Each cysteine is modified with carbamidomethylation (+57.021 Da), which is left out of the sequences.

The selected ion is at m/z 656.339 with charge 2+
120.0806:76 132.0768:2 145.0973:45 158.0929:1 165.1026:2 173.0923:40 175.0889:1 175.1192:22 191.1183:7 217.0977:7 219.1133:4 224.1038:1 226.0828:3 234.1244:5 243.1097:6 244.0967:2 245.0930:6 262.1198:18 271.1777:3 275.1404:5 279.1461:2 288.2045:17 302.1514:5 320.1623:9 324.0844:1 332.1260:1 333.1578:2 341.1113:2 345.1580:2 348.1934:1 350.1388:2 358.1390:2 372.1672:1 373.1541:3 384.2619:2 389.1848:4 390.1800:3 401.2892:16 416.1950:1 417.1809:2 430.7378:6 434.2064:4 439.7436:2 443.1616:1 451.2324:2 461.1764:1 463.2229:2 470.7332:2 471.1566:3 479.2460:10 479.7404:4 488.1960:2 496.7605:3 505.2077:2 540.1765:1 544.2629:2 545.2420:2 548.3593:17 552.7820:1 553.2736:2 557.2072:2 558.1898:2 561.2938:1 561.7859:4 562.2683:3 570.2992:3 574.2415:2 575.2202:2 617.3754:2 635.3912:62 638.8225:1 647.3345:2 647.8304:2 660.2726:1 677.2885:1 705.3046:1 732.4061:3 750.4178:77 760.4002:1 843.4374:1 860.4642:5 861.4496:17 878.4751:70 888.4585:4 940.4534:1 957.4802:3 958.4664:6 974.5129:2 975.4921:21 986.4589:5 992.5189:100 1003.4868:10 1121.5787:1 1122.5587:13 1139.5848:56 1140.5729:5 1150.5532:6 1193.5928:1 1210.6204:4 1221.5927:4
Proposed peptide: TAFNQDSFLLR, 0.99
Mods: none
Formula: C59H90N16O18
Theoretical neutral mass: 1310.6619 Da
Intensity explained: 86%
Backbone bonds with an ion: 10 of 10
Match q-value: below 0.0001
Order taken from the database: none
Explained peaks:
- y8, 992.52
- y6, 750.42
- immonium F, 120.08
- y7, 878.48
- y5, 635.39
- y9, 1139.58
- a2, 145.10
- b2, 173.09
- y1, 175.12
- y8-NH3, 975.49
- internal-FN, 262.12
- y7-NH3, 861.45
- y2, 288.20
- y4, 548.36
- y3, 401.29
- y9-NH3, 1122.56
- b3, 320.16
- internal-AF-CO, 191.12
- y7-H2O²⁺, 430.74
- internal-NQ, 243.11
- y7-H2O, 860.46
- internal-FN-CO, 234.12
- b3-H2O, 302.15
- b4, 434.21
- y9-NH3²⁺, 561.79
- y10, 1210.62
- internal-AF, 219.11
- internal-FNQ, 390.18
- y6-H2O, 732.41
- y8²⁺, 496.76
- y2-NH3, 271.18
- y9²⁺, 570.30
- b5, 562.27
- internal-NQD, 358.14
- b4-NH3, 417.18
- internal-FNQD, 505.21
- precursor-NH3²⁺, 647.83
- y3-NH3, 384.26
- y7²⁺, 439.74
- b5-NH3, 545.24
- precursor-H2O²⁺, 647.33
- y8-H2O, 974.51
- internal-DSFL, 463.22
- internal-AFN, 333.16
- internal-DSF, 350.14
- y5-H2O, 617.38
- b6, 677.29
- b4-H2O, 416.20
- internal-DSF-H2O, 332.13
- b6-NH3, 660.27
- internal-SFL, 348.19
- y1-NH3, 158.09
- y9-H2O, 1121.58
- y10-NH3, 1193.59
- y9-H2O²⁺, 561.29

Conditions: Sample species: Mus musculus. Sample details: material: liver; extract: carbamyl-lysine peptide immunoenrichment. The enzyme used for digestion was trypsin. Note that the data were acquired on Orbitrap Fusion Lumos with HCD fragmentation.